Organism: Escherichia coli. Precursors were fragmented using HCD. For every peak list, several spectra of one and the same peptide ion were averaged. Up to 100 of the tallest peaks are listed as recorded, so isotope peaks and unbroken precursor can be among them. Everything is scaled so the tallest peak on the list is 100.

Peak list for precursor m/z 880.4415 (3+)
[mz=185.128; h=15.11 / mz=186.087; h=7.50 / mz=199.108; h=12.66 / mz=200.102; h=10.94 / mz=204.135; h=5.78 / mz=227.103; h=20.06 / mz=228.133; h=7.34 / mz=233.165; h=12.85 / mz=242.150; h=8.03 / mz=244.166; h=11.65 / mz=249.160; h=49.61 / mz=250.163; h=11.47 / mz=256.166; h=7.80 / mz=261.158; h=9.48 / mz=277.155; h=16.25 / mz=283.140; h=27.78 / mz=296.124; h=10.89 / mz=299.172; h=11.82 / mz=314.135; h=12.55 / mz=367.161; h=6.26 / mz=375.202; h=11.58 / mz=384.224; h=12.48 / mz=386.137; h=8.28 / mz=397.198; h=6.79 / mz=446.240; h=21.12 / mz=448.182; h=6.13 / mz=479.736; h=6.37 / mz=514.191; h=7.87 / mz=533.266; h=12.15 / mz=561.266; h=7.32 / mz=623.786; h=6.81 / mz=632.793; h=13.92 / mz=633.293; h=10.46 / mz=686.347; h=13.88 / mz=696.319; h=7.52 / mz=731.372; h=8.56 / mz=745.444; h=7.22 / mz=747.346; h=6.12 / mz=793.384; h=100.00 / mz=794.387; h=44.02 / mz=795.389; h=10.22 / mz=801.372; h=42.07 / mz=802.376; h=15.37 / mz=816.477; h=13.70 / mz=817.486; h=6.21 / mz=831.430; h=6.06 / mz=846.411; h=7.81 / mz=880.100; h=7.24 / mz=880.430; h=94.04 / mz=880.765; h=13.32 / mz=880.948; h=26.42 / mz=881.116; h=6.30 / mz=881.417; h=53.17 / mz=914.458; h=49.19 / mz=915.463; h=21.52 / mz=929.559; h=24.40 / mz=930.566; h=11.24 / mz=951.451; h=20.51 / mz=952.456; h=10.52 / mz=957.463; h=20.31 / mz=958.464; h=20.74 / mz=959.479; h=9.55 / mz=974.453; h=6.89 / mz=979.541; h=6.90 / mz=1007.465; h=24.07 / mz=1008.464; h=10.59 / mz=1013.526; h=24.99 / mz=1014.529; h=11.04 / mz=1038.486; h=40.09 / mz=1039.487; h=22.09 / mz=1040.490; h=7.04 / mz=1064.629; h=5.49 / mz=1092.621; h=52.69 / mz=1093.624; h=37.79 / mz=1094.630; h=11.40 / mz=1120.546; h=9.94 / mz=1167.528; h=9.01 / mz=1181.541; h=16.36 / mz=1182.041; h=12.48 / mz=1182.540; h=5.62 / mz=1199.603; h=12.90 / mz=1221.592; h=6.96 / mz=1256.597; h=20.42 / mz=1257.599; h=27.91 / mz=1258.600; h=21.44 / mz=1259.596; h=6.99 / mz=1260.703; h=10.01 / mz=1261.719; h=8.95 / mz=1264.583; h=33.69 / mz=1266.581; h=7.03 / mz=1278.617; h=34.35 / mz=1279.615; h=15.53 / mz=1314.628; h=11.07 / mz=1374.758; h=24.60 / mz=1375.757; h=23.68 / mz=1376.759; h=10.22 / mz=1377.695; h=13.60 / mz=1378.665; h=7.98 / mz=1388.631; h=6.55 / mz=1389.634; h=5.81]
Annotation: 793.384 y7, 880.430 precursor+++, 1092.621 b10, 794.387 y7 isotope, 1038.486 y10, 1093.624 b10 isotope, 1264.583 y12, 929.559 b9, 1007.465 y19-H2O++, 1039.487 y10 isotope, 446.240 y4, 951.451 y9, 632.793 y12++, 816.477 b8, 880.765 precursor+++ isotope, 314.135 internal-PES, 533.266 y5, 1094.630 b10 2nd isotope, 930.566 b9 isotope, 296.124 internal-PES-H2O, 952.456 y9 isotope, 633.293 y12++ isotope, 795.389 y7 2nd isotope, 1260.703 b12, 1167.528 y11, 1261.719 b12 isotope, 696.319 y6, 745.444 b7, 1040.490 y10 2nd isotope, 623.786 y12-H2O++, 397.198 y7++, 817.486 b8 isotope, 1064.629 a10
Possible sequences:
#1 IGLNPIHALYPAN(+0.98)PESASPYSPSSR [confident, 99%]
Formula: C118H179N31O38 | Explained intensity: 42% | Bond coverage: 13 of 24 | From protein: 4-alpha-glucanotransferase (malQ, P15977) | Protein's organism: Escherichia coli | Residues the ladder does not order: I1-H7, P11-A12, A17-S18, P22-R25